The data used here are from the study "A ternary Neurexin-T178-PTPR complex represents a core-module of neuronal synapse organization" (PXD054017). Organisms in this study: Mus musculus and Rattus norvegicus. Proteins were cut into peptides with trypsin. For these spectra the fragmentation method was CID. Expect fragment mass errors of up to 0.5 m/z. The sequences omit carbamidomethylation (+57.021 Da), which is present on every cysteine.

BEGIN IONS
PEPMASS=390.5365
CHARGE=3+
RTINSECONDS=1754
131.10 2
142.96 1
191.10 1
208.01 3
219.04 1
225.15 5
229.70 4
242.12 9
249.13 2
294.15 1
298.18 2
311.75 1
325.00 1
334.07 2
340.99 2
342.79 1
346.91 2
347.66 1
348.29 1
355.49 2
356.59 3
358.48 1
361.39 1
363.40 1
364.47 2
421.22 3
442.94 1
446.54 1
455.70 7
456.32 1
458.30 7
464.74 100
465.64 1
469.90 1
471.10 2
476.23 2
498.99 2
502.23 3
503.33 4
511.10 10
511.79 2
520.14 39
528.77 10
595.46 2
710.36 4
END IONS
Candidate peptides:
* LQSMDHPLTK - 99%
Modified residues: none
Elemental formula: C50H84N14O16S
Theoretical neutral mass: 1168.5910 Da
Organism: Mus musculus
Peak assignments: 225.15: b2-NH3, 229.70: y4^2+, 242.12: b2, 298.18: y5^2+, 356.59: b6^2+, 421.22: y7^2+, 455.70: y8-H2O^2+, 458.30: y4, 464.74: y8^2+, 503.33: b9-H2O^2+, 520.14: y9-H2O^2+ or y9-NH3^2+, 528.77: y9^2+, 595.46: y5, 710.36: y6